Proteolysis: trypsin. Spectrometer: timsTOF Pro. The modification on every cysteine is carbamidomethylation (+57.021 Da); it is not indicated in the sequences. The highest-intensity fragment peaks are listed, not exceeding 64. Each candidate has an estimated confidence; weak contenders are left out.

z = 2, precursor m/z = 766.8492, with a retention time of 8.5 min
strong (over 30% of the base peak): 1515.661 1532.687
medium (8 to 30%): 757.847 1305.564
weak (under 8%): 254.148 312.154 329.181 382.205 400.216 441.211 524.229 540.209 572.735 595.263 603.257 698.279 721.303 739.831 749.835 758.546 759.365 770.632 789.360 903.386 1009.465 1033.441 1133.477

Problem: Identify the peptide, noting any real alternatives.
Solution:
#1 QVTATENGHAMMSR, probability 99%

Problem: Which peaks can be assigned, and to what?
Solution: 312.154 is b3-NH3; 329.181 is b3; 382.205 is b4-H2O; 400.216 is b4; 524.229 is y4; 595.263 is y5; 757.847 is precursor-H2O^2; 903.386 is y8; 1009.465 is b10; 1133.477 is y10; 1305.564 is y12; 1532.687 is precursor

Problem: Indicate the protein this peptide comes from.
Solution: Hydroxyethylthiazole kinase (thiM, B2UP55), residues 183 to 196.

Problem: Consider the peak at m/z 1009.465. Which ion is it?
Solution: The ion b10 gives the peak at m/z 1009.465; it corresponds to the first 10 residues (QVTATENGHA), charge 1+.

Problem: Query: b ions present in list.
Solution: b3, b4 and b10.